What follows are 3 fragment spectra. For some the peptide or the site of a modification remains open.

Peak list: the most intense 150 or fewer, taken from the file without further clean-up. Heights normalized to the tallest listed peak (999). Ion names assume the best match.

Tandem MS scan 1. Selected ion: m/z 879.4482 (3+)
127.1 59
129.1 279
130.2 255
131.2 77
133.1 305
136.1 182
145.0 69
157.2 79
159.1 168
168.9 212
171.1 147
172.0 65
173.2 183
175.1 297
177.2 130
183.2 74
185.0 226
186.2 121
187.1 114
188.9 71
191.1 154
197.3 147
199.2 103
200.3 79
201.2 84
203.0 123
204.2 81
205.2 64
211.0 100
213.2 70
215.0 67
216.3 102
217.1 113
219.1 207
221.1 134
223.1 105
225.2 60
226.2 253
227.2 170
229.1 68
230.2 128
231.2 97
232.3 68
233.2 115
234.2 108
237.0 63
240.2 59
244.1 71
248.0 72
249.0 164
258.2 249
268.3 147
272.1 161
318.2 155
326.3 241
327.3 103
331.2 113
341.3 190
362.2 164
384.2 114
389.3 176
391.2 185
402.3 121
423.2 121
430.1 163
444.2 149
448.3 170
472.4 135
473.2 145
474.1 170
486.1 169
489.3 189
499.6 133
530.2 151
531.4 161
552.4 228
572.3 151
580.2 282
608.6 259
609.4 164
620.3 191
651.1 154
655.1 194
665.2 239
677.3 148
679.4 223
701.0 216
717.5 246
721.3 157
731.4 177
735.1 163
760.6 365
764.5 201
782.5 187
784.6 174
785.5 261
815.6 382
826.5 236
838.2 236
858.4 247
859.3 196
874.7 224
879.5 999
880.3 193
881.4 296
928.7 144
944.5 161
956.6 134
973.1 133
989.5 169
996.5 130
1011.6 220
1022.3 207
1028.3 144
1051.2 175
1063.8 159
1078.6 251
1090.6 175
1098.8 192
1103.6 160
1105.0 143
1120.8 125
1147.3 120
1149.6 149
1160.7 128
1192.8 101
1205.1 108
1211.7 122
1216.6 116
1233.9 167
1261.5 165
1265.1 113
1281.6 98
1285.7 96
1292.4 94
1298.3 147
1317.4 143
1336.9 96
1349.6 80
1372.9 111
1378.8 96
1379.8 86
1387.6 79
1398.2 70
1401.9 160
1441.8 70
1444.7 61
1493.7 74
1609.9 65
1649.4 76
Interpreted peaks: -
Hits: no reliable match
Precursor neutral mass: 2635.323 Da

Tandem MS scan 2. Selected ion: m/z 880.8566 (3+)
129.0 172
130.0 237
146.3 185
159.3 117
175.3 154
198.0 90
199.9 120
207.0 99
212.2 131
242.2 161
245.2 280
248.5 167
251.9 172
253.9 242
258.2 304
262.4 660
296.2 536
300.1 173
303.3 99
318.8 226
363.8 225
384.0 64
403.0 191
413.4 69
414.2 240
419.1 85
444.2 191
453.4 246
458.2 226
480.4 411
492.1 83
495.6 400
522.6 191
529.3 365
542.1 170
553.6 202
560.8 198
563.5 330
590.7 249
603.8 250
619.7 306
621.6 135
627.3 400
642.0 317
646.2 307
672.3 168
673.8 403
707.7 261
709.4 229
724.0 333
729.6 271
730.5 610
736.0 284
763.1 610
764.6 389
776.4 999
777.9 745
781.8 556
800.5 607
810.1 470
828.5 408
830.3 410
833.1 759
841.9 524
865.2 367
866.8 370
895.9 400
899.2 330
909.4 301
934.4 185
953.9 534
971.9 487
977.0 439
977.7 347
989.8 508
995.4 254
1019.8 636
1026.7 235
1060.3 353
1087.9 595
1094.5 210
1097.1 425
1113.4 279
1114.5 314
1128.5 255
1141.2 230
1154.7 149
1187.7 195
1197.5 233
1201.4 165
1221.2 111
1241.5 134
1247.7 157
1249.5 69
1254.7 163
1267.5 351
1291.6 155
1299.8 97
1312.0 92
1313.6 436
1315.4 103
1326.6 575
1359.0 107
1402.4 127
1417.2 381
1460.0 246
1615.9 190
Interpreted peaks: -
Hits: no confident match
Precursor neutral mass: 2639.548 Da

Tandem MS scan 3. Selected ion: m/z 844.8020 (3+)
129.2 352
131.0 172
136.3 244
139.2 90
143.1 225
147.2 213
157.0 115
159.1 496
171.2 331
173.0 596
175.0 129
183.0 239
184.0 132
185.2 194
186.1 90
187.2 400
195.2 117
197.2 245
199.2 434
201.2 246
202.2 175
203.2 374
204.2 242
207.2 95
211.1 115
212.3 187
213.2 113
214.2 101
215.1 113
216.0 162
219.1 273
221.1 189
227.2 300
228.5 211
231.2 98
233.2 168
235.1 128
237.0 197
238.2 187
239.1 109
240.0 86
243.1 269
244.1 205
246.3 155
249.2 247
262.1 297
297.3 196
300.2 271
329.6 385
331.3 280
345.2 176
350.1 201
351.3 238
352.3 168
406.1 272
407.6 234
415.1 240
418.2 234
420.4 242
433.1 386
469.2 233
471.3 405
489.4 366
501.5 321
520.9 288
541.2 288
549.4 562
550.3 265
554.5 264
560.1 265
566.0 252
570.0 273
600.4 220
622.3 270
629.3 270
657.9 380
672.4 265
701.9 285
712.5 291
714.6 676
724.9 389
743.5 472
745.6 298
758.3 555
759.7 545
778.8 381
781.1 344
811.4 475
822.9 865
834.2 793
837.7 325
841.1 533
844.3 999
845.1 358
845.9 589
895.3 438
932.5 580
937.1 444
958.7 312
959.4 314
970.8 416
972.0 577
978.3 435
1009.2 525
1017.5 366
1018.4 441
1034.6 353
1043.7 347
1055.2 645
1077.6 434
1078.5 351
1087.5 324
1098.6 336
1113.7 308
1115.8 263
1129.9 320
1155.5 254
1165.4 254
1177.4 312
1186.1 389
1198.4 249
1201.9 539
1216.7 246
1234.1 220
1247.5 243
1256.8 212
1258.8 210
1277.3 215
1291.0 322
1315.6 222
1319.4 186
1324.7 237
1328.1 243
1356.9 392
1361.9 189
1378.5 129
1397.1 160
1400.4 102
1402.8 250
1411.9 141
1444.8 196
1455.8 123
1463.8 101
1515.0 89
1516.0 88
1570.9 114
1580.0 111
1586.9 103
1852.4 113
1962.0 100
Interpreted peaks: y1 (175.0) | y3 2+ (201.2) | y5 2+ (351.3) | y11 2+ (657.9) | y17 2+ (970.8) | y22 2+ (1216.7) | b2 (197.2) | b4 2+ (211.1) | b14 (1402.8) | b14 2+ (701.9) | b19 2+ (1009.2) | b12-H2O 2+ (600.4) | imm. W (159.1)
Hits:
  VPSHAVVARSVNGKEDAIWNLLR at M+1	0.95
Formula: C112H183N35O32 | Protein match: Lactotransferrin (LTF, P02788) | Protein's organism: Homo sapiens | Precursor neutral mass: 2531.384 Da (M+1 peak) | Residues whose order the peaks leave open: S3-H4, A5-V6, V7-N12, G13-K14, E15-I18

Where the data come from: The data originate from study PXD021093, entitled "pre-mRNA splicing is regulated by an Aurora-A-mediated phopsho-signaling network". Source organism: Homo sapiens. Protease: trypsin. MS instrument: Orbitrap Fusion. Fragment masses are of low resolution, good to about 0.5 m/z.